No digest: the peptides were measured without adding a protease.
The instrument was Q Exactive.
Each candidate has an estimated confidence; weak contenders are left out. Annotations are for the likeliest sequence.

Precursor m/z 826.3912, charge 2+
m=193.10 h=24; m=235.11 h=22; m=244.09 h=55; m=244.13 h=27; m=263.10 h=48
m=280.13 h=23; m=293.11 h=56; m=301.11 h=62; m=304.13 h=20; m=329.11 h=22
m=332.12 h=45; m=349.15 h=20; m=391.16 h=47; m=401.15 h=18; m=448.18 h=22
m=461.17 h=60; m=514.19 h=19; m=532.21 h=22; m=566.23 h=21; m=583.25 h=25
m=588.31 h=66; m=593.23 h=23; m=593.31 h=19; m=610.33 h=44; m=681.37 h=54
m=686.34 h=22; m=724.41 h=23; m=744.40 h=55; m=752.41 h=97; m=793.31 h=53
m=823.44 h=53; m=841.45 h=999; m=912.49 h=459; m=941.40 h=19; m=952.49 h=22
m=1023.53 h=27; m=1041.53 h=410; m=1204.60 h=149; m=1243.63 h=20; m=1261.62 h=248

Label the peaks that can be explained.
y6 at 588.31 | y8 at 744.40 | y9 at 841.45 | y10 at 912.49 | y11 at 1041.53 | y12 at 1204.60 | y13 at 1261.62 | b2 at 263.10 | b3 at 391.16 | b4 at 448.18 | y9-H2O at 823.44 | y11-H2O at 1023.53 | y14-H2O++ at 686.34 | b5-H2O at 593.23 | b7-H2O at 793.31 | a2 at 235.11 | int(DQ) at 244.09 | int(YE) at 293.11 | int(DQG) at 301.11 | int(QGY) at 349.15 | int(PGVREA) at 610.33

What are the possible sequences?
FDQGYEAPGVREAAAA (almost certain)

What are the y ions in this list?
y6, y8, y9, y10, y11, y12 and y13.

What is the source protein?
Pre-mRNA-splicing factor SPF27 (Bcas2, Q9D287, Mus musculus), residues 19 to 34.

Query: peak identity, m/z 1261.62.
The m/z 1261.62 peak is y13, meaning the last 13 residues (GYEAPGVREAAAA), charge 1+.